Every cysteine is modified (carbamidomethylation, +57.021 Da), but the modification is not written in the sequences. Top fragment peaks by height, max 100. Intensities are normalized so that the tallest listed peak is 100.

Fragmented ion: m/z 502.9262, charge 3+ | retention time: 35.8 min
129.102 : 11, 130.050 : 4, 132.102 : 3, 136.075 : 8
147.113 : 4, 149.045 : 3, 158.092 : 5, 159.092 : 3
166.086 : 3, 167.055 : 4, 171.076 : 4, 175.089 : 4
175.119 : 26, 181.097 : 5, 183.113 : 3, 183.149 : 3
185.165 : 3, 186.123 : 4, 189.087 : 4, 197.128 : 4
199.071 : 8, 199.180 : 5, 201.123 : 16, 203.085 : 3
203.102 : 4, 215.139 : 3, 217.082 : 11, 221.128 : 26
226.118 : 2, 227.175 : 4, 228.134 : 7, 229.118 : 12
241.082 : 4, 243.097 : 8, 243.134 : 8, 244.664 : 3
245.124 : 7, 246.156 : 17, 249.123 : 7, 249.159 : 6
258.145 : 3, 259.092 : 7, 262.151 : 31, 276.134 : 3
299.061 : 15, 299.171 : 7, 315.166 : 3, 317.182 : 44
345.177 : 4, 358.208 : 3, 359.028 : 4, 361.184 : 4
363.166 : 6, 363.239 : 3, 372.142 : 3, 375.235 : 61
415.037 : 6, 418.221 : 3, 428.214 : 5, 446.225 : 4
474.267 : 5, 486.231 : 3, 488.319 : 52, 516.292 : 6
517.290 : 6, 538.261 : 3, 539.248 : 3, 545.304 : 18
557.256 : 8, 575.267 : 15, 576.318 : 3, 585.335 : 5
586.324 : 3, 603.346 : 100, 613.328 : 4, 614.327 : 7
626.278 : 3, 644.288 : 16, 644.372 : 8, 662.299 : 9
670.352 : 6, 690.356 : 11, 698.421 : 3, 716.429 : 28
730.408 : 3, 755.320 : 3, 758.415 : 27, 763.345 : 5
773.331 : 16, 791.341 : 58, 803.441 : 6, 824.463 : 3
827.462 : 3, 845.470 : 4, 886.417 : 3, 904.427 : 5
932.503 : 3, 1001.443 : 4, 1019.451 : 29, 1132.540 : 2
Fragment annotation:
- y1, 175.119
- y2, 262.151
- y3, 375.235
- y4, 488.319
- y4^2, 244.664
- y5, 603.346
- y6, 716.429
- y7, 845.470
- y8, 932.503
- b3, 345.177
- b4, 446.225
- b5, 575.267
- b6, 662.299
- b7, 791.341
- b8, 904.427
- b9, 1019.451
- b10, 1132.540
- y1-NH3, 158.092
- y2-NH3, 245.124
- y3-NH3, 358.208
- y5-H2O, 585.335
- y5-NH3, 586.324
- y6-H2O, 698.421
- y7-H2O, 827.462
- b4-H2O, 428.214
- b5-H2O, 557.256
- b6-H2O, 644.288
- b7-H2O, 773.331
- b8-H2O, 886.417
- b9-H2O, 1001.443
- a3, 317.182
- a7, 763.345
- int. IS-H2O, 183.113
- int. TD-CO, 189.087
- int. TD-H2O, 199.071
- int. LI-CO, 199.180
- int. IS, 201.123
- int. EL-CO, 215.139
- int. TD, 217.082
- int. LI, 227.175
- int. LD, 229.118
- int. EL, 243.134
Potential peptides: {"KTDTESELDLISR": 0.99}
Error: -0.4 ppm | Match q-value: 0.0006 | Protein: C-1-tetrahydrofolate synthase, cytoplasmic (MTHFD1, P11586) | Organism: Homo sapiens | Observed mass: 1505.757 Da | Cleavage: one end was not made by the enzyme | Stretches of unproven order: K1-D3

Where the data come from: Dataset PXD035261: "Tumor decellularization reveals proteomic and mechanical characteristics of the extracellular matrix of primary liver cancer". The sample was prepared from Homo sapiens. The study characterizes the extracellular matrix of primary liver cancers (hepatocellular carcinoma and cholangiocarcinoma) by decellularizing tumor and adjacent liver tissue and profiling the matrix proteome, alongside mechanical testing. Tumor and adjacent non-tumor matrix scaffolds from patients were analyzed by label-free proteomics, some with repeat injections. The protease used was trypsin. Instrument = Orbitrap Fusion Lumos; fragmentation = HCD.